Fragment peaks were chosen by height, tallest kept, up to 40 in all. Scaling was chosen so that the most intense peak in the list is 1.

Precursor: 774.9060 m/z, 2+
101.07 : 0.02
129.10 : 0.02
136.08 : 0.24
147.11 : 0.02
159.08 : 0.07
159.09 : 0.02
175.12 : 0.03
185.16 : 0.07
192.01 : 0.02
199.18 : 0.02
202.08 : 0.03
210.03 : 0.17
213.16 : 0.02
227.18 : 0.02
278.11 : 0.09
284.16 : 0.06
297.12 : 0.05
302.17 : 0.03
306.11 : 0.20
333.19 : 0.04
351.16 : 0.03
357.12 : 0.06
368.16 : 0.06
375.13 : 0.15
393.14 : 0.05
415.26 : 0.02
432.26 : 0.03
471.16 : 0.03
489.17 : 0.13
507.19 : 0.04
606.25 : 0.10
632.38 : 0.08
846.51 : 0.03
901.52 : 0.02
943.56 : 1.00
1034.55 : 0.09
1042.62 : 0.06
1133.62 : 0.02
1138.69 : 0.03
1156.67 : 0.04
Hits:
* (+27.99)-NYSNVPTISIVTGR, probable
Chemical formula: C67H109N19O23
Theoretical neutral mass: 1547.7944 Da
Mass error: +2.0 ppm
Intensity explained: 78%
Backbone bonds with an ion: 9 of 13
Protein's organism: Trypanosoma brucei
Precursor neutral mass: 1547.797 Da
Labelled peaks: 943.56 = y_9; 136.08 = imm(Y); 306.11 = b_2; 375.13 = b_3-H2O; 489.17 = b_4-H2O; 606.25 = b_5; 278.11 = a_2; 632.38 = y_6; 159.08 = internal TG; 185.16 = internal IV-CO; 1042.62 = y_10; 284.16 = internal TIS-H2O; 393.14 = b_3; 1156.67 = y_11; 507.19 = b_4; 333.19 = y_3; 175.12 = y_1; 302.17 = internal TIS; 846.51 = y_8; 202.08 = internal SN; 432.26 = y_4; 213.16 = internal IV; 415.26 = internal TISI

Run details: Sample organism: Trypanosoma brucei. Experimental condition: material: cells; time: bloodstream form. The proteins underwent trypsin digestion. The spectra were recorded on Q Exactive. Fragment peaks have been charge-reduced to 1+ wherever their charge could be determined.